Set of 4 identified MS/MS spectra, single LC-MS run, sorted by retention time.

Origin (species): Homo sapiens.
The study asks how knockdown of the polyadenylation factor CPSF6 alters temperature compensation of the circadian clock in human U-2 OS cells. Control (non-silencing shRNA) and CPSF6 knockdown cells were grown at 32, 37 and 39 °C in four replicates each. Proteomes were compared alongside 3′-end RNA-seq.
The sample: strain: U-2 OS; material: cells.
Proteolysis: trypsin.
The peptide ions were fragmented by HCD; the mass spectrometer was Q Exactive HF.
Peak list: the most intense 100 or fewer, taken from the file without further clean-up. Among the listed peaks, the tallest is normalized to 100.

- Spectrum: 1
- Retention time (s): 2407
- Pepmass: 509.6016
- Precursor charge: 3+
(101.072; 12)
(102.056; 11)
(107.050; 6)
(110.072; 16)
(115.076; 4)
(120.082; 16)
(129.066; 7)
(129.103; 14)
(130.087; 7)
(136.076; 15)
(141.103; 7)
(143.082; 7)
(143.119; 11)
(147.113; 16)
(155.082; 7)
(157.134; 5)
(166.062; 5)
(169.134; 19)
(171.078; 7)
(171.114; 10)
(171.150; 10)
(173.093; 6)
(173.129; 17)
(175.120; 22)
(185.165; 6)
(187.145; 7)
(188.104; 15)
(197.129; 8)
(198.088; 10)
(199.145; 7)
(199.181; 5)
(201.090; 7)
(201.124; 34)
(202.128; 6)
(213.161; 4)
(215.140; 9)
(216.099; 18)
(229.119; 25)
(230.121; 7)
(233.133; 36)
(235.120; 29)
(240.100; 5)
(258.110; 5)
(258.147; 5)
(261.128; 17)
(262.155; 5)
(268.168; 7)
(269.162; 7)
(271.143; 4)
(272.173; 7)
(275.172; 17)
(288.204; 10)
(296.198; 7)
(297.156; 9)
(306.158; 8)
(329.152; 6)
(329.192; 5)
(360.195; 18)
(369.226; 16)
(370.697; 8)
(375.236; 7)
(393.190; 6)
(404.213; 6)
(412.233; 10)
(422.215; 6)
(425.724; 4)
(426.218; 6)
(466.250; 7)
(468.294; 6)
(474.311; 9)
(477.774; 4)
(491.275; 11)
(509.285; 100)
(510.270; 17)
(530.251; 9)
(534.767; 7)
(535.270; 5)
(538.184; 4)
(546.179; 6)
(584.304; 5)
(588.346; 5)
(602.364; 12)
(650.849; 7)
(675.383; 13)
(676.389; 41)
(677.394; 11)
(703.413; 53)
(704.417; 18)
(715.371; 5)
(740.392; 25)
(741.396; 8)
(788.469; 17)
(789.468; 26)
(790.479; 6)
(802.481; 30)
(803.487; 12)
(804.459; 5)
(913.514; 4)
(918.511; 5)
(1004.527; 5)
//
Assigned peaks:
175.120	y1
393.190	y3
530.251	y4
740.392	y6
370.697	y6^2
534.767	y9^2
584.304	y10^2
261.128	b2
360.195	b3
329.192	y3-CH4SO
466.250	y4-CH4SO
676.389	y6-CH4SO
426.218	y7-NH3^2
1004.527	y9-CH4SO
197.129	b2-CH4SO
296.198	b3-CH4SO
233.133	a2
101.072	imm(Q)
102.056	imm(E)
110.072	imm(H)
535.270	y9^2 isotope
677.394	y6-CH4SO isotope
741.396	y6 isotope
Peptide candidates:
- M[Oxidation]LVVAEQPLHAM[Oxidation]R - confident, 99%
Molecular formula: C65H111N19O19S2; Calculated mass: 1525.7745 Da; Precursor neutral mass: 1525.783 Da
Likely interfering peptide: NTVTQVLSR (2+), giving b2 216.099, y3 375.236, y5 602.364, y6 703.413, y7 802.481

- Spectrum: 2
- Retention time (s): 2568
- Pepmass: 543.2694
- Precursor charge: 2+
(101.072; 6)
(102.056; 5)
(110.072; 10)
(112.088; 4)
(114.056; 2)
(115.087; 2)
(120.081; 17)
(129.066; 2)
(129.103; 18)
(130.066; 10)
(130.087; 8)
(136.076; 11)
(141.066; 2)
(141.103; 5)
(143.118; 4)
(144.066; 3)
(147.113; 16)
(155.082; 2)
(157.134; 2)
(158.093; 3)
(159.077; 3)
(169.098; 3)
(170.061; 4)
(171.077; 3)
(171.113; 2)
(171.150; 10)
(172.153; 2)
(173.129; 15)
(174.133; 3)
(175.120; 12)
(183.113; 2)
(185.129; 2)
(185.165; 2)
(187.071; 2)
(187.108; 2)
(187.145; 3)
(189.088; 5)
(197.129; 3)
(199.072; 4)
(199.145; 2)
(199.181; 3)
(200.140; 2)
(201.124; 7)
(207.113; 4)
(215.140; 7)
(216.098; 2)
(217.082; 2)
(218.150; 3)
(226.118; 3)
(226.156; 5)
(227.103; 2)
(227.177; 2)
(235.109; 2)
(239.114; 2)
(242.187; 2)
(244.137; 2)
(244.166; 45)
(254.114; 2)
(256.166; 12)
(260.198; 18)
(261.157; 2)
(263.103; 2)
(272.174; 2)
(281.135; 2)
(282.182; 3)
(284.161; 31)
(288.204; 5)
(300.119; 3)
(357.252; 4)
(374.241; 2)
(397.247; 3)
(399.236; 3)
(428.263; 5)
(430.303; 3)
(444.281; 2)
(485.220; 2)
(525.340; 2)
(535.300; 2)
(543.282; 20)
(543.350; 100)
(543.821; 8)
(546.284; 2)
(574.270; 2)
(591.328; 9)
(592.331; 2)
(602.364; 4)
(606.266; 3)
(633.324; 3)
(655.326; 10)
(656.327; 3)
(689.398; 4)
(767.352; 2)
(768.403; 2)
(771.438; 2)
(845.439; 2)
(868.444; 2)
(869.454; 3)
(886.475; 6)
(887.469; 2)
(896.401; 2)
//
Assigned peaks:
175.120	y1
485.220	y3
655.326	y5
768.403	y6
869.454	y7
217.082	b2
158.093	y1-NH3
591.328	y5-CH4SO
199.072	b2-H2O
300.119	b3-H2O
102.056	a1
189.088	a2
112.088	imm(R-NH3)
136.076	imm(Y)
592.331	y5-CH4SO isotope
656.327	y5 isotope
Peptide candidates:
- ESTLGIM[Oxidation]YR - fairly confident, 90%
Molecular formula: C46H76N12O16S; Calculated mass: 1084.5223 Da; Precursor neutral mass: 1084.524 Da

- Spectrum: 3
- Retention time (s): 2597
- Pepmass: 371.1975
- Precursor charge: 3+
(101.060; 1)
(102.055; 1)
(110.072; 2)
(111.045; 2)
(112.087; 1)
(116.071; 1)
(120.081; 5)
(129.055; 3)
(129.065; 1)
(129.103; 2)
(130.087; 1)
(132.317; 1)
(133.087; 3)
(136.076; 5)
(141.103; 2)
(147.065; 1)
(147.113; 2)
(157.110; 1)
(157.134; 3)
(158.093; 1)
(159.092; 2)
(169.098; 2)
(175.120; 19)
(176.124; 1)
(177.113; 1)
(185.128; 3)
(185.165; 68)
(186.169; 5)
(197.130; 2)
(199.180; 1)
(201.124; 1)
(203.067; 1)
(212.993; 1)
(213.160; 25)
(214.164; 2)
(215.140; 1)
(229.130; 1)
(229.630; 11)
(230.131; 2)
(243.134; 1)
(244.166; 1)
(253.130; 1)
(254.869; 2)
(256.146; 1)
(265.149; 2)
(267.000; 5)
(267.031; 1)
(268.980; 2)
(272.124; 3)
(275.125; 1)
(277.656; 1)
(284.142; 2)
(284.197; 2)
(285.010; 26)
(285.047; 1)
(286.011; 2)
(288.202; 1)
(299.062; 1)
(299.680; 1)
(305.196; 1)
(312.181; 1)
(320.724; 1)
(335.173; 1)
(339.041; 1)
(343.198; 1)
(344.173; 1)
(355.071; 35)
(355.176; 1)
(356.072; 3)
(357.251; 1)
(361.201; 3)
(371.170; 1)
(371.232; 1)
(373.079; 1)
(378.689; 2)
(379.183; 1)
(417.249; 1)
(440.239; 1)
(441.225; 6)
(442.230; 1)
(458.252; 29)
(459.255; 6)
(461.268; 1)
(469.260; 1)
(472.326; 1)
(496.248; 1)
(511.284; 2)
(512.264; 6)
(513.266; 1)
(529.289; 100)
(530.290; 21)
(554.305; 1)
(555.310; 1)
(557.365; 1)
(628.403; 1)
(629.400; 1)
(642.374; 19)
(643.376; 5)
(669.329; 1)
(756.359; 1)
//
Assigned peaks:
175.120	y1
312.181	y2
441.225	y3
554.305	y4
277.656	y4^2
669.329	y5
335.173	y5^2
756.359	y6
378.689	y6^2
243.134	b2
157.110	y1-H2O
158.093	y1-NH3
102.055	a1
215.140	a2
110.072	imm(H)
112.087	imm(R-NH3)
176.124	y1 isotope
442.230	y3 isotope
555.310	y4 isotope
Peptide candidates:
- ELISDLEHR - fairly confident, 90%
Molecular formula: C47H78N14O17; Calculated mass: 1110.5669 Da; Precursor neutral mass: 1110.571 Da

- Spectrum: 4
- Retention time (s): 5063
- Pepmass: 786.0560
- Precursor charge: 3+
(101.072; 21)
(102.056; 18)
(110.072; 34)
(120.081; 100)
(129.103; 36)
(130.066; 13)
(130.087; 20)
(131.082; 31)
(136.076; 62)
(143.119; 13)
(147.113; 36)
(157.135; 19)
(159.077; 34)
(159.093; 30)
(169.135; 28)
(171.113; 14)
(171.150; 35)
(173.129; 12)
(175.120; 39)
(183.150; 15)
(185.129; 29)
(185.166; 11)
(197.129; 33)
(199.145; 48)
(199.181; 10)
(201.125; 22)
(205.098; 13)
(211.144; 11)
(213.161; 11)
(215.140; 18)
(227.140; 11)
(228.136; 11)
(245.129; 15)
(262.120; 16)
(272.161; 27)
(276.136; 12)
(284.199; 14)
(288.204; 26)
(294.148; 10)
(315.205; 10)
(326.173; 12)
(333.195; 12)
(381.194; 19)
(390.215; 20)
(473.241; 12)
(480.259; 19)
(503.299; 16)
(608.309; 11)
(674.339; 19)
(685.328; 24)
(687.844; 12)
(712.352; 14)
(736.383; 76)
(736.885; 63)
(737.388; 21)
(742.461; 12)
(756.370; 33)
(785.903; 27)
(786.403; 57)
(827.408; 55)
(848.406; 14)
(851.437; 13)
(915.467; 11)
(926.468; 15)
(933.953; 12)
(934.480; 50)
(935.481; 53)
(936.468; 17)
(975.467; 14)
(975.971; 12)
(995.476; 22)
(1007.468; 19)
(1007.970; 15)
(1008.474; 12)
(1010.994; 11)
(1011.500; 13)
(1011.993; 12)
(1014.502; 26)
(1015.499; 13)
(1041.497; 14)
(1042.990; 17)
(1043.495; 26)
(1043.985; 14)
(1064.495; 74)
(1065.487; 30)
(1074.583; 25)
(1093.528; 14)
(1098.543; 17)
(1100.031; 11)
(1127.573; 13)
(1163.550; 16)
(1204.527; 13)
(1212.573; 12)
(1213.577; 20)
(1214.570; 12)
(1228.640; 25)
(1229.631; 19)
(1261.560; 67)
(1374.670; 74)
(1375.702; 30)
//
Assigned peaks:
147.113	y1
333.195	y2
390.215	y3
503.299	y4
851.437	y7
1014.502	y8
1127.573	y9
1228.640	y10
933.953	y16^2
1007.468	y17^2
1042.990	y18^2
159.077	b2
272.161	b3
129.103	y1-H2O
130.087	y1-NH3
1010.994	y18-CH4SO^2
975.467	b18-NH3^2
131.082	a2
110.072	imm(H)
136.076	imm(Y)
159.093	imm(W)
975.971	b18-NH3^2 isotope
1007.970	y17^2 isotope
1008.474	y17^2 2nd isotope
1011.500	y18-CH4SO^2 isotope
1015.499	y8 isotope
1043.495	y18^2 isotope
Peptide candidates:
- SALAM[Oxidation]ADSDHLTIYNAYLGWK - confident, 99%
Molecular formula: C106H158N26O33S; Calculated mass: 2355.1205 Da; Precursor neutral mass: 2355.146 Da